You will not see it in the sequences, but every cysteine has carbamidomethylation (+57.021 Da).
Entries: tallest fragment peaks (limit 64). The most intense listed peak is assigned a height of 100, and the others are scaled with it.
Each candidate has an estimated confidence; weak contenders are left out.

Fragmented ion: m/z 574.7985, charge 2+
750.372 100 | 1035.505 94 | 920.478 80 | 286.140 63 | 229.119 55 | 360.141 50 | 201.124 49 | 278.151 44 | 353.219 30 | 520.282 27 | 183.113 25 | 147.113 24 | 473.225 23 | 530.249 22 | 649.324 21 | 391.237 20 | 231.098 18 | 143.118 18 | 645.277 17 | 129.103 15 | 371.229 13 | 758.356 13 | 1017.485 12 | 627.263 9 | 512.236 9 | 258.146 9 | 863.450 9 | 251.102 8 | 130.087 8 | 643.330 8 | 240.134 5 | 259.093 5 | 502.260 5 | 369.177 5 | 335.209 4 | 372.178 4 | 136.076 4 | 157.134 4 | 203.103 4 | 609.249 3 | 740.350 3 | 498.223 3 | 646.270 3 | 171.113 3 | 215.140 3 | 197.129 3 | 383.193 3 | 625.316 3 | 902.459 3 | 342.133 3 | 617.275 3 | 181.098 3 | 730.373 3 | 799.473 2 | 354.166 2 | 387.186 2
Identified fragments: 750.37 [y6], 1035.51 [y9], 920.48 [y8], 286.14 [b3], 229.12 [b2], 360.14 [int. TEE], 201.12 [a2], 278.15 [y2], 520.28 [y4], 147.11 [y1], 473.23 [int. ITEE], 649.32 [y5], 391.24 [y3], 231.10 [int. TE], 143.12 [int. GI-28], 129.10 [y1-18], 758.36 [b7], 1017.49 [y9-18], 258.15 [a3], 863.45 [y7], 130.09 [y1-17], 259.09 [int. EE], 372.18 [int. EEI], 203.10 [int. TE-28], 740.35 [b7-18], 171.11 [int. GI], 215.14 [int. IT], 197.13 [int. IT-18], 902.46 [y8-18], 342.13 [int. TEE-18], 354.17 [int. EEI-18], 387.19 [int. DGIT]
Peptide candidates:
  IDGITEEIMK: 99%
PTMs: none
Precursor error: +2.6 ppm
Source protein: Polyribonucleotide nucleotidyltransferase (pnp, Q57A96)
Protein positions: 513-522

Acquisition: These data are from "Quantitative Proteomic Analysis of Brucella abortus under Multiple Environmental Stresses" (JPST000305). Sample species: Brucella abortus. Experimental condition: strain: 104-M; material: cells. Proteolysis: trypsin. The instrument used was Q Exactive.